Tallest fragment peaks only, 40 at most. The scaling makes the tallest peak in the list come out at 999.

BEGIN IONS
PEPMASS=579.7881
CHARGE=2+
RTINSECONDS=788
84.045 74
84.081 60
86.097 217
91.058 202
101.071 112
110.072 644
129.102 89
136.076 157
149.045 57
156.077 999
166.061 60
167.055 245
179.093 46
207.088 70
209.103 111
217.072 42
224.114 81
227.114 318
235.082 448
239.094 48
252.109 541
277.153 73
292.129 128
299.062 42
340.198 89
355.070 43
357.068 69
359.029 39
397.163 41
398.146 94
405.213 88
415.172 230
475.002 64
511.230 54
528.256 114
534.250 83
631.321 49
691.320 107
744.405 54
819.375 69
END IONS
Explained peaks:
156.08	y1+ +H
227.11	y2+ +A
340.20	y3+ +I
631.32	y5+ +YQ
744.41	y6+ +L
252.11	b2+ +NH
415.17	b3+ +Y
528.26	b4+ +L
691.32	b5+ +Y
819.38	b6+ +Q
209.10	y2-H2O+
235.08	b2-NH3+
397.16	b3-H2O+
398.15	b3-NH3+
511.23	b4-NH3+
224.11	a2+
277.15	int(YL)
292.13	int(YQ)
405.21	int(LYQ)
84.05	imm. Q-NH3
86.10	imm. L/I
101.07	imm. Q
110.07	imm. H
136.08	imm. Y
Putative peptide: NHYLYQIAH
Probability: 99%
Modified residues: none
Theoretical neutral mass: 1157.5618 Da
Error: -0.1 ppm
Share of listed intensity explained: 80%
Cleavages seen: 7 of 8
Source protein: Splicing factor 3B subunit 3 (SF3B3, Q15393)
Organism: Homo sapiens
Neutral mass: 1157.562 Da
Residues whose order the peaks leave open: N1-H2

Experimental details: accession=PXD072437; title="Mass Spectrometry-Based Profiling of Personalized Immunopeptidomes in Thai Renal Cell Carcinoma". Material from Homo sapiens was analysed. Experimental condition: material: kidney tumour tissue; clinical group: renal cell carcinoma; extract: HLA class I immunopeptides (W6/32 immunoprecipitation); fraction: 2. No enzymatic digestion preceded the measurement of these peptides. Mass spectrometer used: Q Exactive HF.